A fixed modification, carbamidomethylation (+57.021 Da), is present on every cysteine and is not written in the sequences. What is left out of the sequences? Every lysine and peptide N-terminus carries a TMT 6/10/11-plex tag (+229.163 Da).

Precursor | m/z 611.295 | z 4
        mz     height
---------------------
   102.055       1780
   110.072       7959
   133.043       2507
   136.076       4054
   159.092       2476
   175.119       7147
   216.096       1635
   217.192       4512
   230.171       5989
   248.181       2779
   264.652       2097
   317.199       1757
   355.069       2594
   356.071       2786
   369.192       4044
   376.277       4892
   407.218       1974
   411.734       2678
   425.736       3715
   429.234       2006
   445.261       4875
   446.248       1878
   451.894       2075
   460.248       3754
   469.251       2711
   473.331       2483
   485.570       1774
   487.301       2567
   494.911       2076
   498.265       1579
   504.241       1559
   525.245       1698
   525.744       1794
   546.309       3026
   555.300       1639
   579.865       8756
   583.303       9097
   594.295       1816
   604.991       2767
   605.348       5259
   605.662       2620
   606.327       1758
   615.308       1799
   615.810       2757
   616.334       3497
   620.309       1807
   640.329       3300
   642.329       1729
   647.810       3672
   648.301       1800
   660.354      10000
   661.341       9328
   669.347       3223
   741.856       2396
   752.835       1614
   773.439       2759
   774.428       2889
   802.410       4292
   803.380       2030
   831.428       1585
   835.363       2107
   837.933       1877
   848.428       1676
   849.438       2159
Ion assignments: imm(H) 110.07; imm(C(cam)) 133.04; y1 175.12; whole tag 230.17; b1 317.20; b2 445.26; y8++ 525.74; b3 546.31; y10-CH4SO++ 615.81; y10++ 647.81; b4 660.35; y5 669.35; b5 773.44; y13++ 835.36
Call: SQTNLTNCPFHDQ[Deamidated]PHLM[Oxidation]R - speculative, 35%; else SQTNLTN[Deamidated]CPFHDQPHLM[Oxidation]R - speculative, 5%; else something else - tentative, 60%
Positional isomers that this scan does not fully resolve.
Precursor neutral mass: 2441.151 Da

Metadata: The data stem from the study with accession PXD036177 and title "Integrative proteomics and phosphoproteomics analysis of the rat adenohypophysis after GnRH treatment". This sample is of Rattus norvegicus origin. Recorded for this sample: material: adenohypophysis; multiplexed conditions: negative control and GnRH (gonadorelin) treated. The protein sample was treated with trypsin for digestion. Which instrument and fragmentation? Q Exactive HF and HCD.